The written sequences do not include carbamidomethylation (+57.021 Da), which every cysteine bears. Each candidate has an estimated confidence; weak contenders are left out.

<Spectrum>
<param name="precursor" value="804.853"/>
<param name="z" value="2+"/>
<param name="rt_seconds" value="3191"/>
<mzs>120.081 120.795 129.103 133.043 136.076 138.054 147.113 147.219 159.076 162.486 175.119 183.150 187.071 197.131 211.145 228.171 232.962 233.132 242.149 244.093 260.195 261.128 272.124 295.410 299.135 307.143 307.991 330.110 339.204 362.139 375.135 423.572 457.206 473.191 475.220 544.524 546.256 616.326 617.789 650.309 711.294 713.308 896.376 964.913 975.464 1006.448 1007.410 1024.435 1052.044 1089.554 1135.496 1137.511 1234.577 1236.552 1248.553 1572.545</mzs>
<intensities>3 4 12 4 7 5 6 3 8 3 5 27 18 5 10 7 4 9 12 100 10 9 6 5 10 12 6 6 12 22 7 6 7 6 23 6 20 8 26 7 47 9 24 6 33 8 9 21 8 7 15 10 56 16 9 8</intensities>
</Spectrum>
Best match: DAGMPIQGQPCFCK
Probability: 0.99
Not ruled out: nothing close
Elemental formula: C67H105N19O21S3
Calculated mass: 1607.6895 Da
Explained intensity: 56%
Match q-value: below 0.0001
Measured neutral mass: 1607.691 Da
Residues whose order the peaks leave open: D1-A2, G8-Q9, P10-F12
Peak assignments:
ion	m/z
b3	244.093
y10	1234.577
y5	711.294
int(PI-CO)	183.150
y10++	617.789
y7	896.376
y8	1024.435
b2	187.071
int(PIQ)	339.204
y1-H2O	129.103
int(IQ)	242.149
y2	307.143
y9	1137.511
int(PI)	211.145
y8-NH3	1007.410
a2	159.076
b4	375.135
y1	147.113
Imm-C(cam)	133.043
Imm-F	120.081
Probable second peptide in the scan: DVM[Oxidation]ICPDTSLEDAK (2+, m/z 805.36): b3 362.139, b4 475.220, y9 975.464, y10 1135.496

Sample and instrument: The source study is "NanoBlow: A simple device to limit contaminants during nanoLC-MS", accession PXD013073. Sample origin: Mus musculus. The sample: material: brain tryptic digest; dose: 100 ng peptide injected. enzyme=trypsin. Acquired on Q Exactive with HCD.